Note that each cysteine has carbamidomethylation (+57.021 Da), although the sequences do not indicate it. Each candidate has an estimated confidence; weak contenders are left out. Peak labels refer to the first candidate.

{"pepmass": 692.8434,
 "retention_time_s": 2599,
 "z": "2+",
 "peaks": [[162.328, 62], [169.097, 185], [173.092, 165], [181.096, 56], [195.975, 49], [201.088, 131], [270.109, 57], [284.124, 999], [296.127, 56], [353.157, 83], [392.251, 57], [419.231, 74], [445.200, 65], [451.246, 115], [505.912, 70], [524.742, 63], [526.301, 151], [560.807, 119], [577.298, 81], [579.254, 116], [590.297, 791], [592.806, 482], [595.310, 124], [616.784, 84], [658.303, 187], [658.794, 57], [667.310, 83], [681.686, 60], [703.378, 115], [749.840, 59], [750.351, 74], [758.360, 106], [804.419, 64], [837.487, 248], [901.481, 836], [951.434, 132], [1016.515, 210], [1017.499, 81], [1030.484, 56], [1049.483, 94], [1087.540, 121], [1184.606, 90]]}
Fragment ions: [(590.297, "y5"), (703.378, "y6"), (804.419, "y7"), (901.481, "y8"), (451.246, "y8^2"), (1016.515, "y9"), (1087.540, "y10"), (1184.606, "y11"), (592.806, "y11^2"), (201.088, "b2"), (526.301, "y5-CH4SO"), (837.487, "y8-CH4SO"), (560.807, "y11-CH4SO^2"), (173.092, "a2"), (169.097, "internal-PA"), (284.124, "internal-PAD"), (595.310, "internal-PADPTL")]
Proposed peptide: AEPADPTLPAM(ox)QK
Assignment confidence: 0.99
Modifications: oxidation on M11 | Molecular formula: C59H97N15O21S | Calculated monoisotopic mass: 1383.6704 Da | Error: +1.3 ppm | Intensity explained: 72% | Cleavages seen: 7 of 12 | Species: Ramazzottius varieornatus | Precursor neutral mass: 1383.672 Da | Residues whose order the peaks leave open: A1-E2, P9-K13

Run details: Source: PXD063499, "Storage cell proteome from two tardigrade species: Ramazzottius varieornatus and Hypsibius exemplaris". Organisms in this study: Ramazzottius varieornatus and Hypsibius exemplaris. Experimental condition: material: storage cells; treatment: starved 48 h. Peptides were produced with trypsin as the protease. Run on Orbitrap Exploris 480, fragmented with HCD.